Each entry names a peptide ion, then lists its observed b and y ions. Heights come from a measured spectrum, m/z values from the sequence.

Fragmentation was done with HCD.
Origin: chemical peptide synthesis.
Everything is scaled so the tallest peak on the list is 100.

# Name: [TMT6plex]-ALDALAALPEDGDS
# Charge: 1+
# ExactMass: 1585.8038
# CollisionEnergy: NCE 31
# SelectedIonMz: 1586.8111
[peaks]
  301.207[6%] "b1"
  414.291[6%] "b2"
  529.318[35%] "b3"
  600.355[26%] "b4"
  619.221[12%] "y6"
  713.440[40%] "b5"
  732.305[3%] "y7"
  784.477[57%] "b6"
  855.514[100%] "b7"
  968.598[48%] "b8"
  1309.720[3%] "b11"

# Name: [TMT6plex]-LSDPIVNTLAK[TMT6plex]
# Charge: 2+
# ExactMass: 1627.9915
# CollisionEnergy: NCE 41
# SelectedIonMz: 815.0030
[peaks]
  343.254[25%] "b1"
  376.276[27%] "y1"
  430.286[17%] "b2"
  447.313[25%] "y2"
  545.313[100%] "b3"
  560.397[11%] "y3"
  642.366[13%] "b4"
  661.445[10%] "y4"
  755.450[18%] "b5"
  775.488[14%] "y5"
  854.518[8%] "b6"
  874.556[10%] "y6"
  968.561[7%] "b7"
  987.640[2%] "y7"
  1069.609[4%] "b8"
  1084.693[15%] "y8"
  1182.693[2%] "b9"
  1199.720[1%] "y9"
  1253.730[2%] "b10"
  1286.752[1%] "y10"

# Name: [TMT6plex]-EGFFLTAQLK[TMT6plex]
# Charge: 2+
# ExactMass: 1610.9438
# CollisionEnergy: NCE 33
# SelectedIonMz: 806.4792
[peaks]
  359.213[47%] "b1"
  376.276[100%] "y1"
  416.234[32%] "b2"
  489.360[53%] "y2"
  563.303[70%] "b3"
  617.418[45%] "y3"
  688.456[49%] "y4"
  710.371[53%] "b4"
  789.503[76%] "y5"
  823.455[58%] "b5"
  902.587[35%] "y6"
  924.503[45%] "b6"
  995.540[31%] "b7"
  1049.656[42%] "y7"
  1123.599[54%] "b8"
  1196.724[11%] "y8"
  1236.683[25%] "b9"
  1253.745[31%] "y9"

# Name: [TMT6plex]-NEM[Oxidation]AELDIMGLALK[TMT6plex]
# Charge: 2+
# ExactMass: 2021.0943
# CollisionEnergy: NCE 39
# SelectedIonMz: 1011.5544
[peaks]
  344.213[40%] "b1"
  376.276[100%] "y1"
  473.256[54%] "b2"
  489.360[50%] "y2"
  560.397[45%] "y3"
  620.291[7%] "b3"
  673.481[10%] "y4"
  691.328[5%] "b4"
  730.502[31%] "y5"
  820.371[10%] "b5"
  861.543[22%] "y6"
  933.455[2%] "b6"
  974.627[23%] "y7"
  1048.482[13%] "b7"
  1089.654[10%] "y8"
  1161.566[4%] "b8"
  1202.738[6%] "y9"
  1331.781[3%] "y10"
  1349.628[1%] "b10"
  1402.818[3%] "y11"

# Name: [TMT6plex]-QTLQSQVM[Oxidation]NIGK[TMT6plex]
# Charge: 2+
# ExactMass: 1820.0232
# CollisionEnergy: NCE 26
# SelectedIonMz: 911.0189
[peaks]
  358.229[40%] "b1"
  376.276[20%] "y1"
  433.297[100%] "y2"
  459.276[20%] "b2"
  572.361[40%] "b3"
  660.424[20%] "y4"
  700.419[60%] "b4"
  807.460[20%] "y5"
  915.510[20%] "b6"
  1014.578[40%] "b7"
  1121.619[20%] "y8"
  1249.677[20%] "y9"
  1388.740[20%] "b10"
  1463.809[20%] "y11"

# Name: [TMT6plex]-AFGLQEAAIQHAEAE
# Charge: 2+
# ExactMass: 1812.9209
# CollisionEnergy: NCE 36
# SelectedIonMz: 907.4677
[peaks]
  148.060[2%] "y1"
  219.098[6%] "y2"
  301.207[24%] "b1"
  348.140[2%] "y3"
  419.177[2%] "y4"
  448.276[14%] "b2"
  505.297[21%] "b3"
  556.236[32%] "y5"
  618.381[37%] "b4"
  698.383[27%] "b11^2"
  733.901[24%] "b12^2"
  746.440[35%] "b5"
  797.379[2%] "y7"
  798.423[24%] "b13^2"
  833.941[5%] "b14^2"
  875.482[44%] "b6"
  946.520[54%] "b7"
  1017.557[100%] "b8"
  1130.641[41%] "b9"
  1258.699[34%] "b10"

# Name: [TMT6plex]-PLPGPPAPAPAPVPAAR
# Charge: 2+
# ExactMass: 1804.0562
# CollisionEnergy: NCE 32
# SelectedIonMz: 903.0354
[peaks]
  175.119[9%] "y1"
  246.156[1%] "y2"
  327.223[3%] "b1"
  414.246[12%] "y4"
  440.307[100%] "b2"
  537.360[2%] "b3"
  594.381[19%] "b4"
  606.348[12%] "y13^2"
  610.367[5%] "y6"
  683.385[8%] "y15^2"
  691.434[2%] "b5"
  778.457[7%] "y8"
  859.524[10%] "b7"
  946.547[12%] "y10"
  1017.584[2%] "y11"
  1027.614[7%] "b9"
  1114.637[4%] "y12"
  1195.704[5%] "b11"
  1211.690[10%] "y13"
  1268.711[5%] "y14"
  1365.764[48%] "y15"
  1391.825[3%] "b13"
  1478.848[2%] "y16"
  1630.952[2%] "b16"

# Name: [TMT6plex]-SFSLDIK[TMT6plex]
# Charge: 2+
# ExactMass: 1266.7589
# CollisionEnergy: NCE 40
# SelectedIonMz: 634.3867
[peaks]
  317.202[28%] "b1"
  376.276[62%] "y1"
  489.360[100%] "y2"
  551.303[32%] "b3"
  604.387[25%] "y3"
  664.387[19%] "b4"
  717.471[11%] "y4"
  779.414[96%] "b5"
  892.498[13%] "b6"
  951.571[12%] "y6"

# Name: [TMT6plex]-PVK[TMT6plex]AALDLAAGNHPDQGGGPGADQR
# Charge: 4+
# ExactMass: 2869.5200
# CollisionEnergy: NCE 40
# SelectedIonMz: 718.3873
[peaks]
  175.119[23%] "y1"
  303.178[95%] "y2"
  322.162[4%] "y6^2"
  392.278[7%] "b3^2"
  418.204[4%] "y3"
  426.291[4%] "b2"
  427.797[10%] "b4^2"
  463.315[16%] "b5^2"
  469.212[2%] "y14^3"
  519.857[8%] "b6^2"
  546.263[3%] "y5"
  573.010[5%] "b13^3"
  577.371[100%] "b7^2"
  577.763[4%] "y12^2"
  633.913[42%] "b8^2"
  643.316[9%] "y6"
  643.703[6%] "b15^3"
  669.431[52%] "b9^2"
  686.390[12%] "b16^3"
  700.337[8%] "y7"
  704.950[25%] "b10^2"
  733.461[30%] "b11^2"
  743.411[6%] "b19^3"
  757.359[13%] "y8"
  783.549[3%] "b3"
  790.482[25%] "b12^2"
  814.380[25%] "y9"
  818.448[3%] "b22^3"
  925.624[4%] "b5"
  942.439[27%] "y10"
  1057.466[17%] "y11"
  1153.734[7%] "b7"
  1154.518[46%] "y12"
  1337.856[5%] "b9"
  1579.957[3%] "b12"

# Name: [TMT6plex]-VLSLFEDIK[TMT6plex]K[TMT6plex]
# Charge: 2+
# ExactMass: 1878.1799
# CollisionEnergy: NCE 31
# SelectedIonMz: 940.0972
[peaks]
  329.239[69%] "b1"
  376.276[31%] "y1"
  442.323[54%] "b2"
  529.355[41%] "b3"
  545.847[3%] "y5^2"
  619.381[8%] "y6^2"
  642.439[42%] "b4"
  675.924[5%] "y7^2"
  719.440[12%] "y8^2"
  733.534[33%] "y2"
  752.463[30%] "b9^2"
  775.982[26%] "y9^2"
  789.507[26%] "b5"
  846.618[100%] "y3"
  918.550[30%] "b6"
  961.645[35%] "y4"
  1033.577[93%] "b7"
  1090.687[34%] "y5"
  1146.661[19%] "b8"
  1237.756[55%] "y6"
  1350.840[26%] "y7"
  1437.872[51%] "y8"
  1503.919[17%] "b9"
  1550.956[49%] "y9"